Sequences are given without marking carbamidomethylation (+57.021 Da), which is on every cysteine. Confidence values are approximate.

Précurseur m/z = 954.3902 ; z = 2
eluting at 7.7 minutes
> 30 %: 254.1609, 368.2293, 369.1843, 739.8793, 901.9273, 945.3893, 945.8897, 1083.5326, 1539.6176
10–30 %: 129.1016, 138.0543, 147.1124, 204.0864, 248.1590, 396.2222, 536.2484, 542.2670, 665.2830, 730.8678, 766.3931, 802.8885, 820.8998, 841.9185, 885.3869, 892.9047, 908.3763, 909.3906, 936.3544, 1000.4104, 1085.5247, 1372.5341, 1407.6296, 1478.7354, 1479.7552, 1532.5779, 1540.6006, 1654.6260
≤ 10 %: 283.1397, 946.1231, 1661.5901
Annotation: y1 +K at 147.1124; y2 +T at 248.1590; y4 +CQ at 536.2484; y5 +E at 665.2830; y7 +EN at 908.3763; y13 at 1539.6176; y14 +D at 1654.6260; b2 +RP at 254.1609; b3 +D at 369.1843; b8 at 885.3869; b9 +D at 1000.4104; b12 +ENE at 1372.5341; b13 +C at 1532.5779; y1-H2O at 129.1016; precursor-H2O(2+) at 945.3893; precursor-NH3(2+) at 945.8897
Assignment: RPDGEGCIDENECQTK (prob. 90%)
Modifications: only the fixed ones | Formula: C73H118N24O32S2 | Precursor error: -6.6 ppm | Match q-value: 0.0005 | Source protein: Fibrillin-1 (Fbn1, A6HPX0) | Position in protein: 2284-2299 | Precursor neutral mass: 1906.766 Da

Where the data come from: Species: Rattus norvegicus. The study profiles the proteins in two decellularized rat-derived scaffolds to judge their capacity to induce vascular regeneration as vascular grafts. It compares a decellularized polycaprolactone fiber skeleton reinforced biotube with decellularized thoracic artery using label-free proteomics. Sample conditions: material: decellularized polycaprolactone fiber reinforced biotube. Digest: trypsin. Instrument = Orbitrap Fusion; fragmentation = HCD.